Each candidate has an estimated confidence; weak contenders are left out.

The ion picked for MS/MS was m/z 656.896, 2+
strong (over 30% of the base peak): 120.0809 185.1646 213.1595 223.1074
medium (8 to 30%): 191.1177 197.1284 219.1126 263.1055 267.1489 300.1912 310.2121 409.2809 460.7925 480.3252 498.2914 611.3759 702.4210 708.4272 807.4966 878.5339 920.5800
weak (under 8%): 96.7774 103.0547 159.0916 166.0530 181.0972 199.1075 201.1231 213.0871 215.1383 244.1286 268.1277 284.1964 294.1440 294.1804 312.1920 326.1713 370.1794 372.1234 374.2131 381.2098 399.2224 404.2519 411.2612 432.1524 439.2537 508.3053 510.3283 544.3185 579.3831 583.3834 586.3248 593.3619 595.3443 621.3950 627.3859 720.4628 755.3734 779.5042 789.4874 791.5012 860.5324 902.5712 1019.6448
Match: VISPTLPVIVAFG, probability 99%
Modifications: none
Formula: C64H105N13O16
Theoretical neutral mass: 1311.7802 Da
Share of listed intensity explained: 73%
Bond coverage: 9 of 12
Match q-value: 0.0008
Neutral mass: 1311.777 Da
Fragment annotation: 120.0809 immonium F; 181.0972 int. PT-H2O; 185.1646 a2+; 191.1177 int. AF-CO; 197.1284 int. PV; 199.1075 int. PT; 201.1231 int. IS; 213.1595 b2+; 215.1383 int. TL; 219.1126 int. AF; 223.1074 y2+; 284.1964 int. IVA; 294.1440 y3+; 294.1804 int. PTL-H2O; 300.1912 b3+; 310.2121 int. LPV; 312.1920 int. PTL; 399.2224 int. ISPT; 409.2809 int. PVIV; 411.2612 int. TLPV; 498.2914 b5+; 583.3834 a6+; 593.3619 b6-H2O+; 611.3759 b6+; 621.3950 int. PTLPVI; 627.3859 int. PVIVAF; 702.4210 y7+; 708.4272 b7+; 779.5042 a8+; 789.4874 b8-H2O+; 807.4966 b8+; 902.5712 b9-H2O+; 920.5800 b9+; 1019.6448 b10+

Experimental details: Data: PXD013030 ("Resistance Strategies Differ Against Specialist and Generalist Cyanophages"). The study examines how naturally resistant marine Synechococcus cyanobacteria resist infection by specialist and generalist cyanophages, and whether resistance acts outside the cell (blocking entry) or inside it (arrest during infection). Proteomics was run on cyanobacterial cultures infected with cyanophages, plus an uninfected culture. The protease here was trypsin. Spectra from Q Exactive, fragmentation method HCD.